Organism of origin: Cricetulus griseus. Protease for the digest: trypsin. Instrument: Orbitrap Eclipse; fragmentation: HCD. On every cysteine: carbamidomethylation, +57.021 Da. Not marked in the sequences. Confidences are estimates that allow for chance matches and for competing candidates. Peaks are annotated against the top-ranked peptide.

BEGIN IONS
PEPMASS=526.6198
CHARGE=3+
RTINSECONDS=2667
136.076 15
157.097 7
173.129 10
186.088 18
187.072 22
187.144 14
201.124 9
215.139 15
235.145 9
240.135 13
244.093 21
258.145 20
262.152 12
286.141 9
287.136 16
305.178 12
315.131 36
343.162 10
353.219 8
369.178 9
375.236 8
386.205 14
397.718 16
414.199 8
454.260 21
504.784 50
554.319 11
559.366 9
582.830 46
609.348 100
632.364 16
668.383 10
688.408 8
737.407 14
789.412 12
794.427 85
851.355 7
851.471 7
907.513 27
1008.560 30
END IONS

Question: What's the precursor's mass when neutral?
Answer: (m/z − 1.00728) × 3 = 1576.838 Da.

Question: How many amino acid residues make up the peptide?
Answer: It has 16 residues.

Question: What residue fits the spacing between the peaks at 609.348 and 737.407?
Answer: Observed difference: 128.059. Matching residue: glutamine (Q). Residue mass: 128.059.

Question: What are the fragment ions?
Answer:
- 262.152: y2
- 375.236: y3
- 609.348: y5
- 305.178: y5 2+
- 737.407: y6
- 794.427: y7
- 397.718: y7 2+
- 907.513: y8
- 454.260: y8 2+
- 1008.560: y9
- 504.784: y9 2+
- 554.319: y10 2+
- 582.830: y11 2+
- 632.364: y12 2+
- 186.088: b3
- 315.131: b4
- 414.199: b5
- 287.136: a4
- 386.205: a5
- 157.097: int VG
- 173.129: int VT-CO
- 187.072: int GE
- 187.144: int TL-CO
- 201.124: int VT
- 215.139: int TL
- 240.135: int GVT-H2O
- 244.093: int GGE
- 258.145: int GVT
- 286.141: int GEV
- 343.162: int GGEV

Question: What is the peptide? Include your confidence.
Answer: AGGEVGVTLGQPHLSR
Estimated confidence: 99%

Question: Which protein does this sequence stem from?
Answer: protein-synthesizing GTPase (Eif2s3, G3HQ45), residues 2 to 17; it is shared, with other genes numbering 3.

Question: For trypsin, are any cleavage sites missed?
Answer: The peptide contains none.

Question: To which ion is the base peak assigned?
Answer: The ion y5 accounts for m/z 609.348: the last 5 residues (PHLSR), charge 1+.